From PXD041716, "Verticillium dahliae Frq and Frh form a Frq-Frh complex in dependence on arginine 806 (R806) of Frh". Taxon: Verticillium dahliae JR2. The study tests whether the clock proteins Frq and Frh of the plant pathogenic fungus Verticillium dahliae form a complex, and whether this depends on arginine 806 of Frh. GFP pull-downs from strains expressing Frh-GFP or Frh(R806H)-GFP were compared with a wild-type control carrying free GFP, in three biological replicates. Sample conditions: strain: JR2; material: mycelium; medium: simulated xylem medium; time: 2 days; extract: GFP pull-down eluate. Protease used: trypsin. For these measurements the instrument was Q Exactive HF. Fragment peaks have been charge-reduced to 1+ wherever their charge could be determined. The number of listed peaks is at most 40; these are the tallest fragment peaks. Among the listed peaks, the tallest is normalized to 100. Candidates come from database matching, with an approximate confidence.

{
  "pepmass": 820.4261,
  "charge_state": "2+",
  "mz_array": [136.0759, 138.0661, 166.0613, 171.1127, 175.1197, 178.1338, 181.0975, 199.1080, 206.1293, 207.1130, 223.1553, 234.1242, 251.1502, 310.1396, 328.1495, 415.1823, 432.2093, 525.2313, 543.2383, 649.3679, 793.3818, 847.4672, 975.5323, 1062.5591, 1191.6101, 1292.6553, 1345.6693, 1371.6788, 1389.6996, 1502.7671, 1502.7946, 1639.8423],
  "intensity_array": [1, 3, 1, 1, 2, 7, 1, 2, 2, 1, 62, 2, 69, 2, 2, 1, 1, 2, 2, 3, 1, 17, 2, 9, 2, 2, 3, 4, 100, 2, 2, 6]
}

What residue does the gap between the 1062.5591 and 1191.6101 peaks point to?
gap=129.0510; residue=glutamate (E); residue mass=129.0426

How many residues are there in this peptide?
The peptide is 14 residues long.

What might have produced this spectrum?
#1 HLPTESQPTPTLYR | secure, 99%

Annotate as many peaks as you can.
136.0759  immonium Y
171.1127  internal PT-CO
175.1197  y1+
181.0975  internal PT-H2O
199.1080  internal PT
223.1553  a2+
251.1502  b2+
310.1396  internal PTE-H2O
328.1495  internal PTE
415.1823  internal PTES
543.2383  internal PTESQ
649.3679  y5+
793.3818  b7+
847.4672  y7+
975.5323  y8+
1062.5591  y9+
1191.6101  y10+
1292.6553  y11+
1371.6788  y12-H2O+
1389.6996  y12+
1502.7946  y13+
1639.8423  p+